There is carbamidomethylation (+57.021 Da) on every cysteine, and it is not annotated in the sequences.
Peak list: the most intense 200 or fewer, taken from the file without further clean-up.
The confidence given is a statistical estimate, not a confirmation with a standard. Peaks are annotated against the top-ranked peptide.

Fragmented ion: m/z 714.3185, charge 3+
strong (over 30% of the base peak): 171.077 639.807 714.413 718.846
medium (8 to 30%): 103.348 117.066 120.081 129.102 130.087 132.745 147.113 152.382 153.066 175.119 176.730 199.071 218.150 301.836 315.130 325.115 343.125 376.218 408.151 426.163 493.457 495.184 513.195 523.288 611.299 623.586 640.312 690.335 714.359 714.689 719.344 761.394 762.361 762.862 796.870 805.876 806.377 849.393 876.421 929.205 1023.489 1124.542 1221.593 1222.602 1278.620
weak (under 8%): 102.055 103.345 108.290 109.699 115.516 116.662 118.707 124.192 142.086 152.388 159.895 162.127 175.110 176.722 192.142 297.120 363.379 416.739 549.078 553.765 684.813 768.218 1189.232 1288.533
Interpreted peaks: 147.113 y1 +K, 218.150 y2 +A, 376.218 y4 +GT, 523.288 y5 +F, 761.394 y7 +HT, 876.421 y8 +D, 1023.489 y9 +F, 1124.542 y10 +T, 1221.593 y11 +P, 611.299 y11^2, 1278.620 y12 +G, 639.807 y12^2, 690.335 y13^2 +T, 718.846 y14^2 +G, 762.361 y15^2 +S, 805.876 y16^2 +S, 849.393 y17^2 +S, 199.071 b2 +[-17.0265]-QS, 343.125 b4 +GS, 129.102 y1-H2O, 130.087 y1-NH3, 553.765 y10-H2O^2, 796.870 y16-H2O^2, 325.115 b4-H2O, 426.163 b5-H2O, 513.195 b6-H2O, 171.077 a2, 315.130 a4, 120.081 Imm-F, 640.312 y12^2 isotope, 719.344 y14^2 isotope, 762.862 y15^2 isotope, 806.377 y16^2 isotope, 1222.602 y11 isotope
Putative IDs:
#1 [-17.0265]-QSGSTSSSGTGPTFDHTFGTAK, probability 0.99
Modified residues: cyclisation to pyroglutamate on the N-terminus
Monoisotopic mass: 2139.9345 Da
Explained intensity: 55%
Backbone bonds with an ion: 17 of 21
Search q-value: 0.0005
Protein match: MAM and LDL-receptor class A domain-containing protein 1 (MALRD1, A0A2B4S394)

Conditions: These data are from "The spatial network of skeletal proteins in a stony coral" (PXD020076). Organism(s): Stylophora pistillata. Experimental condition: material: skeleton (cleaned skeletal powder); treatment: BS3 cross-linking; extract: EDTA-soluble skeletal organic matrix. Peptides were produced with trypsin as the protease. The mass spectrometer used for acquisition was Q Exactive HF.